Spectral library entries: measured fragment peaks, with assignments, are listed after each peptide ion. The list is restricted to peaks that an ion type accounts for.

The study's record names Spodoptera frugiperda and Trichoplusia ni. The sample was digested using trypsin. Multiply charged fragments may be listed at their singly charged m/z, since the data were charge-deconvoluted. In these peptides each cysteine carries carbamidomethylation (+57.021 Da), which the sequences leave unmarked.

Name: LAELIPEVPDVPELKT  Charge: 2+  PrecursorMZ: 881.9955
- 157.133;415 [a2]
- 185.129;2030 [b2]
- 199.180;398 [int(LI-CO)]
- 201.087;468 [int(AE)]
- 213.086;135 [int(PD)]
- 215.140;401 [int(EL-CO)]
- 225.122;107 [int(EL-H2O)]
- 227.103;1125 [int(PE)]
- 227.175;691 [int(LI)]
- 242.187;554 [int(LK)]
- 243.134;680 [int(EL)]
- 248.160;199 [y2]
- 312.155;471 [int(VPD)]
- 314.171;6929 [b3]
- 326.172;1211 [int(PEV)]
- 338.208;126 [int(ELI-H2O)]
- 340.185;691 [int(IPE)]
- 356.219;660 [int(ELI)]
- 361.245;174 [y3]
- 399.260;1371 [a4]
- 427.256;4124 [b4]
- 439.257;126 [int(IPEV)]
- 468.283;1063 [int(PELK)]
- 512.348;498 [a5]
- 538.250;944 [int(PEVPD)]
- 540.338;163 [b5]
- 569.336;154 [y5-H2O]
- 587.340;3528 [y5]
- 637.321;1152 [int(PEVPDV)]
- 651.333;403 [int(PDVPEL)]
- 686.410;855 [y6]
- 898.491;2808 [y8]
- 997.559;674 [y9]
- 1126.601;159 [y10]
- 1223.653;10000 [y11]
Match confidence: very strong, 99%

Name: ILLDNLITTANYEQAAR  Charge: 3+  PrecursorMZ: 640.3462
- 136.076;1831 [immonium Y]
- 173.092;1301 [int(TA)]
- 175.120;1492 [y1]
- 199.180;6187 [a2]
- 227.176;4646 [b2]
- 343.163;2373 [int(LDN)]
- 445.251;5181 [y4]
- 569.333;2532 [b5]
- 574.298;6465 [y5]
- 682.408;1858 [b6]
- 737.361;7153 [y6]
- 851.406;9941 [y7]
- 922.441;5444 [y8]
- 1023.490;2118 [y9]
- 1107.510;2305 [y10-NH3]
- 1124.535;10000 [y10]
Match confidence: very strong, 99%